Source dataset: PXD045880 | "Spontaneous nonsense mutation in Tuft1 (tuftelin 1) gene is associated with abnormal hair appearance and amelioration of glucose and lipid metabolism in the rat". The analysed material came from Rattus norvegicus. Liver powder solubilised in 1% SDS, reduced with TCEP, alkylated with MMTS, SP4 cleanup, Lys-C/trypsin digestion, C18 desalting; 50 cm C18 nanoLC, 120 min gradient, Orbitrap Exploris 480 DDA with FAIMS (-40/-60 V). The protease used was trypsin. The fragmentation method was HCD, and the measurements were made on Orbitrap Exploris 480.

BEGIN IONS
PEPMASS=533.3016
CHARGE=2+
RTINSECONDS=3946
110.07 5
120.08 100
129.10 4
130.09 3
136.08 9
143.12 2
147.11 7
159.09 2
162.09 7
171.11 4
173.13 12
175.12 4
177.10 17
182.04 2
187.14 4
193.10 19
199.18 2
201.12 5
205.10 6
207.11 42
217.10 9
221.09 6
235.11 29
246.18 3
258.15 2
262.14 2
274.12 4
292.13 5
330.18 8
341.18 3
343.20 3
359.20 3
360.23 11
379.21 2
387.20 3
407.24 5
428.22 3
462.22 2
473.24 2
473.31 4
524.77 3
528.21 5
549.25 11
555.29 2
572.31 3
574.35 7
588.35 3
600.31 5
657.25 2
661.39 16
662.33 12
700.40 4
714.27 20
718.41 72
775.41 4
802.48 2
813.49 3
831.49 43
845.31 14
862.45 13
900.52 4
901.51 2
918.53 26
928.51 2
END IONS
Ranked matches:
  FSLGSTINVK (99%)
Mods: none; Calculated mass: 1064.5866 Da; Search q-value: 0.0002
Interpreted peaks: F immonium 120.08, y7 718.41, y8 831.49, a2 207.11, b2 235.11, y9 918.53, y6 661.39, internal SL-CO 173.13, y3 360.23, b2-H2O 217.10, b3-H2O 330.18, y5 574.35, y1 147.11, internal SL 201.12, y8-H2O 2+ 407.24, y4 473.31, y1-H2O 129.10, y7-H2O 700.40, internal LG 171.11, y9-H2O 900.52, y2 246.18, b4-H2O 387.20, y1-NH3 130.09, y8-H2O 813.49, y3-NH3 343.20, internal SLG 258.15, internal LG-CO 143.12
Likely co-fragmented peptide: GYMGEC(mmts)GFR [z=2] - y1 175.12, b2 221.09, y3 379.21, y4 528.21, y5 657.25, y6 714.27, y7 845.31